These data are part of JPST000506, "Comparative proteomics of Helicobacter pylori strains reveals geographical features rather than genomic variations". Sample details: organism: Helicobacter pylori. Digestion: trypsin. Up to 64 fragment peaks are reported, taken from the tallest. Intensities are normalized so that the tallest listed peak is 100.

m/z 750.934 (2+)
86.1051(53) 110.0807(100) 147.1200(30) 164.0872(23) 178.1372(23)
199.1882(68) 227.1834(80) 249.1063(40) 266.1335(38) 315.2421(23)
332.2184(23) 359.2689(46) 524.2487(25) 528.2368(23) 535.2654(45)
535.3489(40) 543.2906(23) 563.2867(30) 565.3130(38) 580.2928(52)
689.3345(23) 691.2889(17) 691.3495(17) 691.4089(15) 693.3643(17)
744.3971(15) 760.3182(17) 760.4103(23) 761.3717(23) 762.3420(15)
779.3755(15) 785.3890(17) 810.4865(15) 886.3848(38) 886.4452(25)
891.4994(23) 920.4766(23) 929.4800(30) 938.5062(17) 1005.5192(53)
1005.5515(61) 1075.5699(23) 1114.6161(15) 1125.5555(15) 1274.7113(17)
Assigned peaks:
- 359.2689: y3
- 810.4865: y7
- 938.5062: y8
- 1075.5699: y9
- 1274.7113: y11
- 227.1834: b2
- 691.4089: b6
- 891.4994: b8
- 1005.5515: b9
- 760.4103: b7-H2O
- 761.3717: b7-NH3
- 1125.5555: b10-NH3
- 563.2867: b10-NH3^2
- 199.1882: a2
Top candidate: IIAQHQSLNHLVK (0.99)
Monoisotopic mass: 1499.8572 Da | Bond coverage: 7 of 12 | Neutral mass: 1499.853 Da | Order taken from the database: A3-Q4, S7-L8, L11-K13